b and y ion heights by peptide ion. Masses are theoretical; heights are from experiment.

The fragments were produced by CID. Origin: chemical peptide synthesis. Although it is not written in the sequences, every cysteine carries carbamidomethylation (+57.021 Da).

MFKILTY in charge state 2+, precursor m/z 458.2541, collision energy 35
182.08[320] <y(1)>,279.12[330] <b(2)>,283.13[290] <y(2)>,319.20[20] <y(5)++>,367.72[150] <b(6)++>,392.73[20] <y(6)++>,
396.21[50] <y(3)>,407.21[40] <b(3)>,509.30[50] <y(4)>,520.30[60] <b(4)>,633.38[280] <b(5)>,637.39[999] <y(5)>,
734.43[480] <b(6)>,784.46[739] <y(6)>

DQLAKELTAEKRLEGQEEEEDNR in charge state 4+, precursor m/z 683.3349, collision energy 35
244.09[50] <b(2)>,289.16[230] <y(2)>,357.18[30] <b(3)>,404.19[40] <y(3)>,428.21[20] <b(4)>,485.76[10] <b(9)++>,
533.23[110] <y(4)>,542.63[40] <b(14)+++>,544.59[40] <y(13)+++>,556.31[10] <b(5)>,604.33[20] <b(16)+++>,611.29[40] <y(15)+++>,
617.74[10] <y(10)++>,644.97[60] <y(16)+++>,647.34[100] <b(17)+++>,662.27[190] <y(5)>,690.36[60] <b(18)+++>,692.38[30] <b(12)++>,
725.68[40] <y(18)+++>,733.37[90] <b(19)+++>,748.93[20] <b(13)++>,752.34[30] <y(12)++>,768.38[70] <y(19)+++>,776.38[100] <b(20)+++>,
791.32[110] <y(6)>,792.05[380] <y(20)+++>,798.44[30] <b(7)>,813.45[60] <b(14)++>,814.73[999] <b(21)+++>,816.38[60] <y(13)++>,
829.75[549] <y(21)+++>,841.96[30] <b(15)++>,852.74[20] <b(22)+++>,872.44[10] <y(22)+++>,880.91[70] <y(14)++>,899.48[20] <b(8)>,
905.99[100] <b(16)++>,916.42[70] <y(15)++>,920.36[60] <y(7)>,966.95[40] <y(16)++>,970.52[90] <b(9)>,1023.49[20] <y(17)++>,
1035.03[60] <b(18)++>,1088.01[30] <y(18)++>,1099.56[50] <b(10)>,1105.44[20] <y(9)>

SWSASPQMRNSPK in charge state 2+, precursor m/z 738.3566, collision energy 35
244.17[143] <y(2)>,274.12[163] <b(2)>,331.20[61] <y(3)>,361.15[82] <b(3)>,366.69[41] <y(6)++>,430.72[41] <y(7)++>,
432.19[20] <b(4)>,445.24[61] <y(4)>,479.25[163] <y(8)++>,516.24[41] <b(9)++>,519.22[82] <b(5)>,522.77[204] <y(9)++>,
558.28[184] <y(10)++>,573.26[41] <b(10)++>,601.34[632] <y(5)>,616.27[41] <b(6)>,665.30[163] <b(12)++>,694.84[265] <y(12)++>,
732.38[143] <y(6)>,860.44[61] <y(7)>,875.37[20] <b(8)>,957.49[999] <y(8)>,1031.47[82] <b(9)>,1044.53[347] <y(9)>,
1115.56[122] <y(10)>,1145.52[102] <b(10)>,1202.59[265] <y(11)>,1232.55[326] <b(11)>

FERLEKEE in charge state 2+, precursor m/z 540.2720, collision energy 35
277.12[60] <b(2)>,402.22[190] <y(6)++>,405.20[90] <y(3)>,433.22[70] <b(3)>,466.74[999] <y(7)++>,546.30[20] <b(4)>,
647.32[40] <y(5)>,675.35[250] <b(5)>,803.44[440] <b(6)>,932.48[50] <b(7)>

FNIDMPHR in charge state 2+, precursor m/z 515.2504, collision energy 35
175.12[90] <y(1)>,262.12[859] <b(2)>,270.64[10] <y(4)++>,312.18[60] <y(2)>,328.15[30] <y(5)++>,375.20[170] <b(3)>,
384.69[140] <y(6)++>,409.23[769] <y(3)>,428.19[20] <b(7)++>,441.72[120] <y(7)++>,490.23[410] <b(4)>,540.27[729] <y(4)>,
621.27[210] <b(5)>,655.30[999] <y(5)>,718.32[10] <b(6)>,768.38[799] <y(6)>,855.38[130] <b(7)>,882.43[60] <y(7)>

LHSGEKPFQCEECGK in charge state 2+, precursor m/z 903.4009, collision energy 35
338.18[60] <b(3)>,364.16[100] <y(3)>,493.21[60] <y(4)>,524.25[180] <b(5)>,622.25[40] <y(5)>,641.78[30] <y(10)++>,
652.34[200] <b(6)>,657.30[20] <b(11)++>,721.82[20] <b(12)++>,734.81[30] <y(12)++>,778.33[539] <y(13)++>,782.28[120] <y(6)>,
801.84[80] <b(13)++>,830.35[50] <b(14)++>,846.86[230] <y(14)++>,896.46[30] <b(8)>,910.34[10] <y(7)>,1024.52[110] <b(9)>,
1057.41[40] <y(8)>,1154.46[999] <y(9)>,1184.55[30] <b(10)>,1282.56[200] <y(10)>,1313.59[90] <b(11)>,1411.60[30] <y(11)>,
1442.64[130] <b(12)>,1468.62[140] <y(12)>,1555.65[210] <y(13)>,1602.67[20] <b(13)>

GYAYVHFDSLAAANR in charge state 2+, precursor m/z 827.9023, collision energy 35
292.13[60] <b(3)>,360.20[40] <y(3)>,431.24[60] <y(4)>,455.19[70] <b(4)>,502.27[90] <y(5)>,551.28[230] <y(10)++>,
554.26[90] <b(5)>,600.81[120] <y(11)++>,612.79[20] <b(11)++>,615.36[40] <y(6)>,648.31[10] <b(12)++>,682.34[130] <y(12)++>,
691.32[210] <b(6)>,702.39[200] <y(7)>,717.86[140] <y(13)++>,799.39[40] <y(14)++>,817.42[250] <y(8)>,838.39[100] <b(7)>,
953.42[150] <b(8)>,964.48[569] <y(9)>,1040.45[30] <b(9)>,1101.54[999] <y(10)>,1153.53[70] <b(10)>,1200.61[210] <y(11)>,
1224.57[80] <b(11)>,1295.61[50] <b(12)>,1363.68[30] <y(12)>,1366.64[40] <b(13)>,1480.69[30] <b(14)>

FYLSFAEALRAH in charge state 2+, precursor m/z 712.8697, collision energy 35
227.11[80] <y(2)>,311.14[290] <b(2)>,383.21[370] <y(3)>,384.21[90] <y(7)++>,424.22[100] <b(3)>,457.75[80] <y(8)++>,
496.30[360] <y(4)>,501.26[240] <y(9)++>,511.26[150] <b(4)>,557.80[759] <y(10)++>,567.34[599] <y(5)>,599.82[60] <b(10)++>,
635.33[50] <b(11)++>,639.34[160] <y(11)++>,658.32[60] <b(5)>,696.38[669] <y(6)>,729.36[40] <b(6)>,767.42[999] <y(7)>,
858.40[70] <b(7)>,914.48[569] <y(8)>,929.44[90] <b(8)>,1001.52[889] <y(9)>,1042.52[90] <b(9)>,1114.60[320] <y(10)>,
1198.63[360] <b(10)>,1269.66[729] <b(11)>

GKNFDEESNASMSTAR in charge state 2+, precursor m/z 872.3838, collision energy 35
300.17[30] <b(3)>,347.20[60] <y(3)>,419.20[30] <y(8)++>,434.24[210] <y(4)>,447.24[60] <b(4)>,527.24[50] <y(10)++>,
562.26[380] <b(5)>,565.28[220] <y(5)>,652.31[549] <y(6)>,655.77[70] <b(12)++>,691.30[110] <b(6)>,699.29[10] <b(13)++>,
723.35[360] <y(7)>,779.83[50] <y(14)++>,785.33[80] <b(15)++>,820.35[270] <b(7)>,837.39[360] <y(8)>,843.87[20] <y(15)++>,
907.38[110] <b(8)>,924.42[829] <y(9)>,1021.42[110] <b(9)>,1053.46[619] <y(10)>,1092.46[170] <b(10)>,1179.49[60] <b(11)>,
1182.51[999] <y(11)>,1297.53[559] <y(12)>,1310.53[130] <b(12)>,1397.56[50] <b(13)>,1444.60[310] <y(13)>,1498.61[30] <b(14)>,
1558.64[240] <y(14)>,1569.65[70] <b(15)>

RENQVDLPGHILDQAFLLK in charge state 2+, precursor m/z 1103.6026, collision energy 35
373.28[10] <y(3)>,400.19[10] <b(3)>,520.35[40] <y(4)>,528.25[20] <b(4)>,573.79[20] <b(10)++>,591.39[30] <y(5)>,
599.35[30] <y(10)++>,627.32[60] <b(5)>,630.33[50] <b(11)++>,686.87[40] <b(12)++>,719.45[240] <y(6)>,742.35[999] <b(6)>,
744.38[100] <b(13)++>,808.41[130] <b(14)++>,834.47[90] <y(7)>,839.98[20] <y(15)++>,843.93[280] <b(15)++>,855.43[430] <b(7)>,
904.01[120] <y(16)++>,917.47[500] <b(16)++>,947.56[110] <y(8)>,952.48[30] <b(8)>,974.01[809] <b(17)++>,1009.51[60] <b(9)>,
1025.55[20] <y(18)++>,1030.55[789] <b(18)++>,1060.64[110] <y(9)>,1146.57[80] <b(10)>,1197.70[30] <y(10)>,1254.72[70] <y(11)>,
1259.65[130] <b(11)>,1351.77[310] <y(12)>,1372.73[90] <b(12)>,1464.86[599] <y(13)>,1487.76[539] <b(13)>,1579.88[40] <y(14)>,
1615.82[40] <b(14)>,1686.86[50] <b(15)>,1833.92[40] <b(16)>,1921.05[10] <y(17)>